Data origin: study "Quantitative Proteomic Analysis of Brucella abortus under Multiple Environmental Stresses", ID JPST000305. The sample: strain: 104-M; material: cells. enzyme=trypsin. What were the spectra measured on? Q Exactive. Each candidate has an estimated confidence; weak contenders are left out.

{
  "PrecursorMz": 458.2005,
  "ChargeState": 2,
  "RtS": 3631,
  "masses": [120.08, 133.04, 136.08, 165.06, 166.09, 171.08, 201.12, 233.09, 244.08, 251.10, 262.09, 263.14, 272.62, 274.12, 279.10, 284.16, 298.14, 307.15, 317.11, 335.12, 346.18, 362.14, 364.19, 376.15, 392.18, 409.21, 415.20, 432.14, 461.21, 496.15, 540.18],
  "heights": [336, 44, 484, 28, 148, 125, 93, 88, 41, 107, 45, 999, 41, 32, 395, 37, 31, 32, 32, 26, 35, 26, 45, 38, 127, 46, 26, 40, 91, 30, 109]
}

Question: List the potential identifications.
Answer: YDIC[Carbamidomethyl]TPF - highly likely, 95%

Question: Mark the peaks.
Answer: 120.08 -> F immonium, 133.04 -> C(cam) immonium, 136.08 -> Y immonium, 166.09 -> y1, 244.08 -> C[Carbamidomethyl]T-H2O internal, 251.10 -> a2, 262.09 -> C[Carbamidomethyl]T internal, 263.14 -> y2, 274.12 -> IC[Carbamidomethyl] internal, 279.10 -> b2, 346.18 -> y3-H2O, 364.19 -> y3, 392.18 -> b3

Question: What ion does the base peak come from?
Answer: The ion y2 gives the peak at m/z 263.14; it corresponds to the last 2 residues (PF), charge 1+.

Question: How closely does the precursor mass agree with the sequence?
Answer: Against the calculated m/z of 458.1995, the error is +2.2 ppm.